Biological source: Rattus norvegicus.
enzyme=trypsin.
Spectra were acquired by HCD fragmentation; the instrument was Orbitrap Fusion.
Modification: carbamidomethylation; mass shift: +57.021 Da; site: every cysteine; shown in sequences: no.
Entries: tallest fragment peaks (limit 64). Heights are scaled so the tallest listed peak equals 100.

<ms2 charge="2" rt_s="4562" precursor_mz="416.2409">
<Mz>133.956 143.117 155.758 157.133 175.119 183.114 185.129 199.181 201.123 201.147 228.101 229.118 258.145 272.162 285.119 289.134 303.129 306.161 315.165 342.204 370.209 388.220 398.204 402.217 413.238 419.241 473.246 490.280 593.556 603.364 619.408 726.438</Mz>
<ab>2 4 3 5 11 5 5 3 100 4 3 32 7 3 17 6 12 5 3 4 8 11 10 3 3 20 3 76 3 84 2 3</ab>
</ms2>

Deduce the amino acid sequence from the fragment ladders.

The precursor ion (m/z 416.2409, charge 2+) has a neutral mass of 830.467 Da.

With water plus a proton (19.018) as the starting point, the y ladder from the C-terminus reads:
y1 175.119: +156.101 = R
y2 306.161: +131.042 = M
y3 419.241: +113.080 = L/I
y4 490.280: +71.039 = A
y5 603.364: +113.084 = L/I
Remainder from the last y ion to MH+: 228.11 = perhaps D + L/I, or E + V, or M + P (order unknown)

Starting from a proton (1.007), the b series reads from the N-terminus:
b2 229.118: +228.111 = perhaps D + L/I, or E + V, or M + P (order unknown)
b3 342.204: +113.086 = L/I
b4 413.238: +71.034 = A
(MH+ - H2O) less the final b ion: 400.23 = unidentified residues

Reading, N- to C-terminus: [228.111]LALMR (unresolved stretches are given as masses). L = Leu or Ile.

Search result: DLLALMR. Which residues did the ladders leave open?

- DL: calculated 228.111, observed 228.111
Whole peptide: calculated 830.468 Da, measured 830.467.

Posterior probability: 99%
Assigned peaks:
157.133: LA-CO internal
175.119: y1
185.129: LA internal
201.123: a2
229.118: b2
289.134: y2-NH3
306.161: y2
342.204: b3
402.217: y3-NH3
413.238: b4
419.241: y3
473.246: y4-NH3
490.280: y4
603.364: y5